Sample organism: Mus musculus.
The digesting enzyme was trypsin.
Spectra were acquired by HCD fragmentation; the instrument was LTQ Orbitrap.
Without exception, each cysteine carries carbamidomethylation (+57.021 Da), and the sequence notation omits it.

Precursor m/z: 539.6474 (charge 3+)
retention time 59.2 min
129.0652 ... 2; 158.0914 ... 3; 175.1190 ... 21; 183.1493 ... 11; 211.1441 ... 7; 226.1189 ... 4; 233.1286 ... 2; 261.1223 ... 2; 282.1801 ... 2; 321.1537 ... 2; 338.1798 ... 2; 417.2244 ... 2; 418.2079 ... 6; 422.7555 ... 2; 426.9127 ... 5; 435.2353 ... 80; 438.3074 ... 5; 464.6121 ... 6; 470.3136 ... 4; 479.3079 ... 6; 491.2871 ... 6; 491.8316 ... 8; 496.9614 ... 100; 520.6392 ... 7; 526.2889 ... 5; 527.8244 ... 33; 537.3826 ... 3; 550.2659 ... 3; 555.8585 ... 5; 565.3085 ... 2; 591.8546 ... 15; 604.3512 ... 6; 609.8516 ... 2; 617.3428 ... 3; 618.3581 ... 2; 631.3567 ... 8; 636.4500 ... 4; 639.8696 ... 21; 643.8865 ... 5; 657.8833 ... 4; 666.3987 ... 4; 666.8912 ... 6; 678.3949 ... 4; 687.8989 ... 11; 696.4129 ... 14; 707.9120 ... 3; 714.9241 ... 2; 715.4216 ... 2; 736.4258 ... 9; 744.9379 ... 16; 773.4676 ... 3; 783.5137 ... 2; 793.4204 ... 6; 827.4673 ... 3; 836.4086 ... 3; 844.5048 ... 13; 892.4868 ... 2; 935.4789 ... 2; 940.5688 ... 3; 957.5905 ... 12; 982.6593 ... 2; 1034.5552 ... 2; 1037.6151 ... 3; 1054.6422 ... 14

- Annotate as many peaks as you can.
  y1: 175.1190
y2: 338.1798
y3: 435.2353
y4: 550.2659
y8++: 526.2889
y9++: 604.3512
y10++: 639.8696
y11++: 696.4129
y11+++: 464.6121
y12++: 744.9379
y12+++: 496.9614
y13+++: 520.6392
b2: 129.0652
b3: 226.1189
b11++: 591.8546
y1-NH3: 158.0914
y2-NH3: 321.1537
y3-H2O: 417.2244
y3-NH3: 418.2079
y6-NH3: 836.4086
y7-NH3: 935.4789
y10-NH3++: 631.3567
y11-NH3++: 687.8989
y12-NH3++: 736.4258
int PL-CO: 183.1493
int PL: 211.1441
int PY-CO: 233.1286
int PY: 261.1223
int APL: 282.1801
int PLAK(+28.03): 438.3074

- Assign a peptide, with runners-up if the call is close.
  #1 GAPLAK(+28.03)VVFRDPYR	0.90